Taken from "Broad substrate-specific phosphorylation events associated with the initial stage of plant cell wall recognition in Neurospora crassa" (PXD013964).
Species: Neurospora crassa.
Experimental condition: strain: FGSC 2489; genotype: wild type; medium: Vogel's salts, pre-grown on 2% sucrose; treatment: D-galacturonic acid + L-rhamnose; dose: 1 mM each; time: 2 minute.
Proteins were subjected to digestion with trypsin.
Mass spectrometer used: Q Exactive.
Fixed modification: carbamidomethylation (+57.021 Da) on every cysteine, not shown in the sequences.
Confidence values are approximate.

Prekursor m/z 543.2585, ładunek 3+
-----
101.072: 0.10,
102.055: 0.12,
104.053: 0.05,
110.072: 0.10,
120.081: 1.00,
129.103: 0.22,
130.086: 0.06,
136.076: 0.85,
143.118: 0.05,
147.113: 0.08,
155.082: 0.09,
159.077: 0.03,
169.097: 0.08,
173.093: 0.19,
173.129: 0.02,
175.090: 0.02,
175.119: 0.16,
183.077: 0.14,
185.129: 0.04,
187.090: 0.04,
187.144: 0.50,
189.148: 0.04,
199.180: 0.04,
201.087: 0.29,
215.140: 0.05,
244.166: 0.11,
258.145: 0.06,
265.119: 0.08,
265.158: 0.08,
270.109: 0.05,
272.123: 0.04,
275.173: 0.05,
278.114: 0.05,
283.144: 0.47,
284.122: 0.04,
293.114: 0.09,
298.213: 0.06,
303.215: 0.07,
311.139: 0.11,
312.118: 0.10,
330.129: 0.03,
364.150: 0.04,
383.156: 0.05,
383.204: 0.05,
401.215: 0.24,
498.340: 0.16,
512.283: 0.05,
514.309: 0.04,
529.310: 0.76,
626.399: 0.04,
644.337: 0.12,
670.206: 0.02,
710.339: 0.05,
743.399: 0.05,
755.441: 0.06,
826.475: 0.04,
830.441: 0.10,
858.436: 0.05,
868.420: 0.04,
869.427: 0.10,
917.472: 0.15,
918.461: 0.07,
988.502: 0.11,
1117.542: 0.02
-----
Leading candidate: FYEAEASSVDPERK, 0.99
Matched intensity: 67%
Protein match: NADH:ubiquinone reductase (non-electrogenic) (nde-2, Q7S2Y9)
Stretches of unproven order: F1-Y2, E3-A4, P11-E12
Assigned peaks: 102.055: imm(E) | 120.081: imm(F) | 129.103: y1-H2O+ | 130.086: y1-NH3+ | 136.076: imm(Y) | 147.113: y1+ | 159.077: int(AS) | 173.093: int(EA-CO) | 183.077: int(EA-H2O) | 201.087: int(EA) | 265.119: int(YE-CO) | 265.158: y4++ | 272.123: int(AEA) | 283.144: a2+ | 293.114: int(YE) | 303.215: y2+ | 311.139: b2+ | 312.118: int(EAE-H2O) | 330.129: int(EAE) | 364.150: int(YEA) | 383.204: int(PER) | 512.283: y4-NH3+ | 529.310: y4+ | 644.337: y5+ | 743.399: y6+ | 830.441: y7+ | 917.472: y8+ | 988.502: y9+ | 1117.542: y10+